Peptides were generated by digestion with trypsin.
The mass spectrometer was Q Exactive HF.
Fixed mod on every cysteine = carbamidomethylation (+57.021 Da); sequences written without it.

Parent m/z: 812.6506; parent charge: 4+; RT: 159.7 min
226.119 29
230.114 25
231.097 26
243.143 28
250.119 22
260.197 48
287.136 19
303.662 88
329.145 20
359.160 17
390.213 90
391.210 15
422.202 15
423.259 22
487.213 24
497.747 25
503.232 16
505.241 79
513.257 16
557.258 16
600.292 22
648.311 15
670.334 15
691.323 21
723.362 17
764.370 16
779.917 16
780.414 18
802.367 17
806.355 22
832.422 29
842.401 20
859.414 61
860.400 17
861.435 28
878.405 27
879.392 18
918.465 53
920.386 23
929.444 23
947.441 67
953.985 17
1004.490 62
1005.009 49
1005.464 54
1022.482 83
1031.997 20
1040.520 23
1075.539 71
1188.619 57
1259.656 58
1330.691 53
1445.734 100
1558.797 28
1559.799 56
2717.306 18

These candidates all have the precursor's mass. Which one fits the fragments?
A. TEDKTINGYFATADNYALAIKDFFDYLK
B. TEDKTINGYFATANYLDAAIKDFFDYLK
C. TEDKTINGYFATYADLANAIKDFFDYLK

Selected: B, TEDKTINGYFATANYLDAAIKDFFDYLK. Compare the matched b and y ions: 13 for A, 19 for B and 12 for C.

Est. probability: 0.99
Assigned peaks: b2 (231.097), y2 (260.197), int TAN (287.136), y3 (423.259), b9-NH3(2+) (503.232), b5-H2O (557.258), b6-H2O (670.334), y12(2+) (723.362), y13(2+) (779.917), y13(2+) isotope (780.414), y6 (832.422), b8-NH3 (842.401), b8 (859.414), y14(2+) (861.435), y15(2+) (918.465), y7-H2O (929.444), y7 (947.441), y16(2+) (953.985), y17(2+) (1004.490), b9-NH3 (1005.464), b9 (1022.482), y8 (1075.539), y9 (1188.619), y10 (1259.656), y11 (1330.691), y12 (1445.734), y13 (1558.797)